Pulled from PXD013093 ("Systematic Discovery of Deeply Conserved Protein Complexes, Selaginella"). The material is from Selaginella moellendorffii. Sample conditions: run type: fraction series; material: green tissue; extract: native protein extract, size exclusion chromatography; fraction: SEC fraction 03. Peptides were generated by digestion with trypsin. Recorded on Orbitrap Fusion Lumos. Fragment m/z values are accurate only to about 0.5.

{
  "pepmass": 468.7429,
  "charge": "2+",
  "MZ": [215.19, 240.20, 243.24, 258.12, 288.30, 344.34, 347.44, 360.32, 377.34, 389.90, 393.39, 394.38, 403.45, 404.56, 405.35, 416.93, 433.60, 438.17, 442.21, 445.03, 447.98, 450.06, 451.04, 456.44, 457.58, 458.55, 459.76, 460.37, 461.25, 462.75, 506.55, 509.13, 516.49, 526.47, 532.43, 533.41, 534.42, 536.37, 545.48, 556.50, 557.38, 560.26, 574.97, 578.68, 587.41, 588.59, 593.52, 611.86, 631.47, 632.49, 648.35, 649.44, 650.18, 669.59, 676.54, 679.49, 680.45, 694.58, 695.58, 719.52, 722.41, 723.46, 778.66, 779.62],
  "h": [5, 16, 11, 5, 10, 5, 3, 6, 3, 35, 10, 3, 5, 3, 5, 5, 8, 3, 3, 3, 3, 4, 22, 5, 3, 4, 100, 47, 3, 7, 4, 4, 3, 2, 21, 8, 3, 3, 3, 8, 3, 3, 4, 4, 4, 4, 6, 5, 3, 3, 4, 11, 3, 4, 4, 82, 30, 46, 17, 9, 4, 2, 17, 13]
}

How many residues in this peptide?
A total of 8 residues.

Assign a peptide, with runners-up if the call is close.
ASVFEDIR (confident)

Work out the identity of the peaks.
b3-H2O at 240.20, y2 at 288.30, y6++ at 389.90, y3 at 403.45, b4 at 405.35, precursor-H2O++ at 459.76, y4 at 532.43, y4 isotope at 533.41, b5 at 534.42, b6-H2O at 631.47, b6 at 649.44, y5 at 679.49, y5 isotope at 680.45, y6 at 778.66